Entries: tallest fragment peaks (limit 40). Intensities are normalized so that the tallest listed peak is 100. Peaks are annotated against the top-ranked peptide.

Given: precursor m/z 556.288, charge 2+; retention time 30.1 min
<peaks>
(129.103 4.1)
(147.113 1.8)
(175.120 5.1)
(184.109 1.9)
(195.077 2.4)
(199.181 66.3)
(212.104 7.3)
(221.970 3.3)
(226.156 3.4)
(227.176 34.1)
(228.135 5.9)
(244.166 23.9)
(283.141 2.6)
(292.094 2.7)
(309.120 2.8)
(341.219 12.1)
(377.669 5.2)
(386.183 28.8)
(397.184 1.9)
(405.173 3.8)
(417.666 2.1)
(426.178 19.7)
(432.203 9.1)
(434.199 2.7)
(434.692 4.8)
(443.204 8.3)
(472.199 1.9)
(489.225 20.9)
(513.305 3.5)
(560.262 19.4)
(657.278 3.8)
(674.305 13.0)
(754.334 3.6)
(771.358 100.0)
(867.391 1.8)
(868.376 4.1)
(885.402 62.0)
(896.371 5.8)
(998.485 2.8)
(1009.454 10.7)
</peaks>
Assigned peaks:
  175.120 y(1)
  184.109 int. NP-CO
  199.181 a(2)
  212.104 int. NP
  227.176 b(2)
  228.135 int. IN
  283.141 int. PNA
  341.219 b(3)
  377.669 y(7)-NH3 2+
  386.183 y(7) 2+
  397.184 int. NPNA
  432.203 y(3)
  434.692 y(8)-NH3 2+
  443.204 y(8) 2+
  472.199 y(4)-NH3
  489.225 y(4)
  560.262 y(5)
  657.278 y(6)-NH3
  674.305 y(6)
  754.334 y(7)-NH3
  771.358 y(7)
  868.376 y(8)-NH3
  885.402 y(8)
  998.485 y(9)
Match: LINPNAGPC[Carbamidomethyl]R
Confidence in the match: 99%
Could also be: none found
Calculated mass: 1110.5604 Da
Intensity explained: 82%
Bond coverage: 8 of 9
Precursor neutral mass: 1110.561 Da
Order taken from the database: P8-C9

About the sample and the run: The sample was obtained from Homo sapiens. Sample details: material: bladder tissue; method: LC-MS/MS, Q Exactive HF. Method used for fragmentation: HCD.